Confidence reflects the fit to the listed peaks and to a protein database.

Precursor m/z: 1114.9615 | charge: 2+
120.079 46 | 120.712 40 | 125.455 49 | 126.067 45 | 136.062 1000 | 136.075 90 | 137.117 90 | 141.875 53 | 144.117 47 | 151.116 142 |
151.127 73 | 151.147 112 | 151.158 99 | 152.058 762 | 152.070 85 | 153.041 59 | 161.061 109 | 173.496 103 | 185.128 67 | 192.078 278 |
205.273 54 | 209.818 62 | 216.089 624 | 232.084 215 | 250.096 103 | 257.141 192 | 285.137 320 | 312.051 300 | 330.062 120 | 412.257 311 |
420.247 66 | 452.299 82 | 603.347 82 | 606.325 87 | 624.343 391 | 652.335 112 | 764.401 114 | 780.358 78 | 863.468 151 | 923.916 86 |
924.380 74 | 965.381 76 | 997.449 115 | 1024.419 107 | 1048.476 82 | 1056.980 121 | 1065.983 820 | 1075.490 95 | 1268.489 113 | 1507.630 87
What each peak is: y1 +R(+10.01) at 185.13, y4 +GLG at 412.26, y6 +PD at 624.34, b2 +HF at 285.14, b8 at 1024.42, b10 +ED at 1268.49, y6-H2O at 606.33, y8-H3PO4 at 764.40, y9-H3PO4 at 863.47, y17-H3PO4^2 at 923.92, y18-H3PO4^2 at 997.45, b13-H3PO4 at 1507.63, a2 at 257.14, p-H3PO4^2 at 1065.98
Call: HFK(+8.01)DEDEDEDVAS(+79.97)PDGLGR(+10.01), confident, 99%
PTMs: a heavy SILAC label on K3, phosphorylation on S13 and a heavy SILAC label on R19; Error: +2.6 ppm; Share of listed intensity explained: 35%; Species: Homo sapiens; Neutral mass: 2227.908 Da

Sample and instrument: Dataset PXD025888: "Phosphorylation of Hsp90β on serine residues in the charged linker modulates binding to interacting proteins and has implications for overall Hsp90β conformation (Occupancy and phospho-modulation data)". Biological source: Homo sapiens. Spectra from Orbitrap Fusion.